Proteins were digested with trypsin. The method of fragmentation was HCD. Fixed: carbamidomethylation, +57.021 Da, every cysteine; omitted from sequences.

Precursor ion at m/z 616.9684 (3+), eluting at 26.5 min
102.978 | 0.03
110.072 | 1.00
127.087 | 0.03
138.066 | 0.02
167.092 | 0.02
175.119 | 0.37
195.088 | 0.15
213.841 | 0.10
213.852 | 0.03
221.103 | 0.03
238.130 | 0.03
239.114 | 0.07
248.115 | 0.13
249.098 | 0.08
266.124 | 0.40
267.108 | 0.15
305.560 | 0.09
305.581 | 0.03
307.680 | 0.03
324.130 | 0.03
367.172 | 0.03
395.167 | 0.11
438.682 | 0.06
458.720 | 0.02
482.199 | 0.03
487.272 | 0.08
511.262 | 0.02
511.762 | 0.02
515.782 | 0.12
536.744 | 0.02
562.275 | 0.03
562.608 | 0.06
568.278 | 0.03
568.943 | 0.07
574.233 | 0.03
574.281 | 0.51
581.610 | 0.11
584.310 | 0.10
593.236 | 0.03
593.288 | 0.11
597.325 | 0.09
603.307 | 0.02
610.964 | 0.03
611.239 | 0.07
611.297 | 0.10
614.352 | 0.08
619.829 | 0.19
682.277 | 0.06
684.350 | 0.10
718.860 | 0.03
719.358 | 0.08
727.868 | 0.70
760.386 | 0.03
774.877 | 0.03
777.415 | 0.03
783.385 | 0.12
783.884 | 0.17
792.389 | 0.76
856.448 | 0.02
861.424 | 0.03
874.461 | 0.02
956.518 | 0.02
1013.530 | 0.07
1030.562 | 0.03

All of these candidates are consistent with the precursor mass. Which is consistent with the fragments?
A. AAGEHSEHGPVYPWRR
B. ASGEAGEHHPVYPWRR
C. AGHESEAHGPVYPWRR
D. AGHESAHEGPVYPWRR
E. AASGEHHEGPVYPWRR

Candidate C, AGHESEAHGPVYPWRR. Ion matches (b and y): 11 for A, 7 for B, 19 for C, 15 for D and 9 for E.

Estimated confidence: very high
Marked peaks: 110.072 = imm H, 167.092 = int. GH-CO, 175.119 = y1, 195.088 = int. GH, 238.130 = a3, 239.114 = int. HE-CO, 248.115 = b3-H2O, 249.098 = int. HE-H2O, 266.124 = b3, 267.108 = int. HE, 307.680 = y4^2+, 324.130 = int. GHE, 367.172 = a4, 395.167 = b4, 438.682 = b9^2+, 482.199 = b5, 487.272 = y7^2+, 515.782 = y8^2+, 536.744 = b11^2+, 574.281 = y14^3+, 584.310 = y9^2+, 593.236 = b6-H2O, 593.288 = y15^3+, 597.325 = y4-NH3, 603.307 = int. YPWR, 610.964 = p-H2O^3+, 611.239 = b6, 611.297 = p-NH3^3+, 614.352 = y4, 619.829 = y10^2+, 682.277 = b7, 684.350 = y11^2+, 718.860 = y12-H2O^2+, 719.358 = y12-NH3^2+, 727.868 = y12^2+, 760.386 = y5-NH3, 777.415 = y5, 783.385 = y13-H2O^2+, 783.884 = y13-H2O^2+ M+1, 792.389 = y13^2+, 956.518 = y7-NH3, 1013.530 = y8-NH3, 1030.562 = y8